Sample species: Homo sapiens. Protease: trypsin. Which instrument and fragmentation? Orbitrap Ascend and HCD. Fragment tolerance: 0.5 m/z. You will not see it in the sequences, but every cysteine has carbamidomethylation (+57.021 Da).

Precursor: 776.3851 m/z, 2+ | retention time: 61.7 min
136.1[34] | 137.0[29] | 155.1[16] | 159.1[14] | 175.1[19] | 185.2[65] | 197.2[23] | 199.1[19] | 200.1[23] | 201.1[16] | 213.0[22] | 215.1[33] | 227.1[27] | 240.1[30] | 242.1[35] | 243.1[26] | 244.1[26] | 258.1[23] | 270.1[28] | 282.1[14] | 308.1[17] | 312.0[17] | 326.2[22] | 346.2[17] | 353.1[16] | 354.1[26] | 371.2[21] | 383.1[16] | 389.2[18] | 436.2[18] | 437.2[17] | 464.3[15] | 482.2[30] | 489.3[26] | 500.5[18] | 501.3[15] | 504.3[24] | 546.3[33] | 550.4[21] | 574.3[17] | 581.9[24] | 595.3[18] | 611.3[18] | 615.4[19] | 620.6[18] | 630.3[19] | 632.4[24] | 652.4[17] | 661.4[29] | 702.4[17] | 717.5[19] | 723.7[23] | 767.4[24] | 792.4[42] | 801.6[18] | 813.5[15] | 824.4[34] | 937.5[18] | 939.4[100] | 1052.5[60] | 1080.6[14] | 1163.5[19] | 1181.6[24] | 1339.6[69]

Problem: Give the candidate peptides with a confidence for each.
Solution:
1. VLGTEDLYDYIDK[+8.0142] | 0.99

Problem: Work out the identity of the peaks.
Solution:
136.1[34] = Y immonium | 137.0[29] = ? | 155.1[16] = y1+ | 159.1[14] = ? | 175.1[19] = ? | 185.2[65] = a2+ | 197.2[23] = ? | 199.1[19] = ? | 200.1[23] = ? | 201.1[16] = ? | 213.0[22] = b2+ | 215.1[33] = ? | 227.1[27] = ? | 240.1[30] = ? | 242.1[35] = a3+ | 243.1[26] = ? | 244.1[26] = ? | 258.1[23] = ? | 270.1[28] = y2+ or b3+ | 282.1[14] = ? | 308.1[17] = ? | 312.0[17] = ? | 326.2[22] = ? | 346.2[17] = ? | 353.1[16] = ? | 354.1[26] = ? | 371.2[21] = b4+ | 383.1[16] = y3+ | 389.2[18] = ? | 436.2[18] = ? | 437.2[17] = ? | 464.3[15] = ? | 482.2[30] = b5-H2O+ | 489.3[26] = ? | 500.5[18] = ? | 501.3[15] = ? | 504.3[24] = ? | 546.3[33] = y4+ | 550.4[21] = ? | 574.3[17] = ? | 581.9[24] = ? | 595.3[18] = ? | 611.3[18] = ? | 615.4[19] = b6+ | 620.6[18] = ? | 630.3[19] = ? | 632.4[24] = ? | 652.4[17] = ? | 661.4[29] = y5+ | 702.4[17] = ? | 717.5[19] = ? | 723.7[23] = ? | 767.4[24] = p-H2O++ | 792.4[42] = ? | 801.6[18] = ? | 813.5[15] = ? | 824.4[34] = y6+ | 937.5[18] = y7+ | 939.4[100] = ? | 1052.5[60] = y8+ | 1080.6[14] = ? | 1163.5[19] = ? | 1181.6[24] = y9+ | 1339.6[69] = y11+

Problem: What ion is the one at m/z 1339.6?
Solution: The ion observed at m/z 1339.6 is y11+. It represents the last 11 residues (GTEDLYDYIDK), charge 1+.